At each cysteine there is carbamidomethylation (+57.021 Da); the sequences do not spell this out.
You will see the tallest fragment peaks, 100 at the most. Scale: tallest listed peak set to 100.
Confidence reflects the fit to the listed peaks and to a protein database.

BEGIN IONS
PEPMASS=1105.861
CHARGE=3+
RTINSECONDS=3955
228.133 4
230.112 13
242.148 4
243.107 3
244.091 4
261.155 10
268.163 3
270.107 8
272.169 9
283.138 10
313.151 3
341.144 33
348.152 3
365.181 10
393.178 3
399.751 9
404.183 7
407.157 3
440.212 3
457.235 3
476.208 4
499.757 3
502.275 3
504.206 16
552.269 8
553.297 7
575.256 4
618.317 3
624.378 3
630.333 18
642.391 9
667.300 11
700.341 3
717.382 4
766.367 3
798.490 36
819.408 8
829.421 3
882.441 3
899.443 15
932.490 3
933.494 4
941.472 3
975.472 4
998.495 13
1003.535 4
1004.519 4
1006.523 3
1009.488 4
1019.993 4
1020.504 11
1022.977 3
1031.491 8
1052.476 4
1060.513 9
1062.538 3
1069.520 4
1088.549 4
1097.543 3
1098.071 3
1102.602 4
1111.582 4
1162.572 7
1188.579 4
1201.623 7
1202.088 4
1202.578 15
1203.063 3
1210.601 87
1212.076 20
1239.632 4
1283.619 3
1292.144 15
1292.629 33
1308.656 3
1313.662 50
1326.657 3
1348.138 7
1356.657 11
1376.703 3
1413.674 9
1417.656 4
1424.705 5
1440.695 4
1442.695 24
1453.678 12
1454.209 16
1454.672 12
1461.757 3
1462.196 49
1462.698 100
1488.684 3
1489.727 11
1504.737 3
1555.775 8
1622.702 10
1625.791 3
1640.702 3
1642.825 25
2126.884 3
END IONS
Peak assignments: y25²⁺ isotope (1462.698); y21²⁺ (1210.601); y25²⁺ (1462.196); y7 (798.490); int PNE (341.144); int YPNE (504.206); y22²⁺ (1292.144); b3 (230.112); y25-NH3²⁺ (1453.678); y23²⁺ (1356.657); int PGQ (283.138); a4 (365.181); y7²⁺ (399.751); y24²⁺ (1413.674); y18-H2O²⁺ (1060.513); y23-NH3²⁺ (1348.138); y21-NH3²⁺ (1202.088); y18²⁺ (1069.520); y17²⁺ (1019.993); b4 (393.178); y22-NH3²⁺ (1283.619); y14²⁺ (829.421); int NEY (407.157)
Ranked matches: {"ASAYPNEYPGQVYAFNWCLNGDGVTPLRR": "fairly high, 90%"}
Calculated monoisotopic mass: 3314.5567 Da | Explained intensity: 45% | Protein match: Uncharacterized protein (PHATRDRAFT_45653, B7FYE8) | Position in protein: 345-373 | Species: Phaeodactylum tricornutum | Order not fixed by the main ion series: A1-A3, P9-Q11, Y13-F15, N16-D22, G23-R29

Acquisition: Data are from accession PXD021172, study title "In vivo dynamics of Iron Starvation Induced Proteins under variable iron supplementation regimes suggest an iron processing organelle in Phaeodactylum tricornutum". Sample organism: Phaeodactylum tricornutum. Experimental condition: material: cells. Protease: trypsin. Mass spectrometer: Q Exactive Plus.